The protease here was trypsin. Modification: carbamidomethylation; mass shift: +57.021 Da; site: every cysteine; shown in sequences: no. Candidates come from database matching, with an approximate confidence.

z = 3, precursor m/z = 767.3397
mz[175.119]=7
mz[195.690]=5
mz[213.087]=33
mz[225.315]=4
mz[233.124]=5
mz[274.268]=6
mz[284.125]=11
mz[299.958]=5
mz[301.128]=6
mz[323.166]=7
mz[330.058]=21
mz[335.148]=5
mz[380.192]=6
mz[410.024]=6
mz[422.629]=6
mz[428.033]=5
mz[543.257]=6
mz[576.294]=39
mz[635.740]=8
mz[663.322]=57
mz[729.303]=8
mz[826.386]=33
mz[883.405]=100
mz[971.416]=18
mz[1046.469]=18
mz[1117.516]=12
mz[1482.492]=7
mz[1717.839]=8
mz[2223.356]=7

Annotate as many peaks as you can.
175.119 [y1] | 213.087 [internal-DP] | 284.125 [internal-PDA] | 301.128 [internal-HY] | 335.148 [y2] | 380.192 [b3] | 543.257 [b4] | 576.294 [y5] | 663.322 [y6] | 729.303 [b13-NH3²⁺] | 826.386 [y7] | 883.405 [y8] | 971.416 [b8] | 1046.469 [y9] | 1117.516 [y10]

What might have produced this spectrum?
LEHYAQNDPDAYGYSGALCR
Probability correct: 0.99

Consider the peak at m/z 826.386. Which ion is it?
At m/z 826.386 the ion is y7, which denotes the last 7 residues (YSGALCR), charge 1+.

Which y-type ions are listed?
y1, y2, y5, y6, y7, y8, y9 and y10.

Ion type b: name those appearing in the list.
b3, b4 and b8.